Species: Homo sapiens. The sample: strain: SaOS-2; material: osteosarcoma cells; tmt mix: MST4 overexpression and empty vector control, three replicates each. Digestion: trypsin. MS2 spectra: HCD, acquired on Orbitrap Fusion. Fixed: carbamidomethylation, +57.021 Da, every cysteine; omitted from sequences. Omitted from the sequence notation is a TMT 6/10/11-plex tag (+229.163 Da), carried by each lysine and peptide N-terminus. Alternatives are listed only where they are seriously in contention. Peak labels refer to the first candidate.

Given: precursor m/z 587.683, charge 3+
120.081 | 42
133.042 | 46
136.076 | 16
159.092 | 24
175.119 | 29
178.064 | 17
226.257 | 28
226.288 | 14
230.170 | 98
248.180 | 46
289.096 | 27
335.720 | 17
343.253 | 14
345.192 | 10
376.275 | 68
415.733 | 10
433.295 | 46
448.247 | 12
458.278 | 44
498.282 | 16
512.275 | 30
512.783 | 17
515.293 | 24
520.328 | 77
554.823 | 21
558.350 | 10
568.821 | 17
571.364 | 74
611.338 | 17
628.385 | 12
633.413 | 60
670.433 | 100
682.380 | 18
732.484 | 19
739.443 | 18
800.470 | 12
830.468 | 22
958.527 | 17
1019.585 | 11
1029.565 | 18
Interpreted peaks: 376.275 (y1); 433.295 (y2); 520.328 (y3); 633.413 (y4); 732.484 (y5); 343.253 (b1); 458.278 (b2); 571.364 (b3); 670.433 (b4); 830.468 (b5); 958.527 (b6); 1029.565 (b7); 289.096 (int. CQ); 133.042 (imm(C(cam))); 230.170 (tag ion)
Plausible peptides:
1) IDLVCQAVLSGK, probability 99%
PTMs: only the fixed ones | Calculated mass: 1760.0272 Da | Explained intensity: 60% | Protein's organism: Homo sapiens | Residues whose order the peaks leave open: none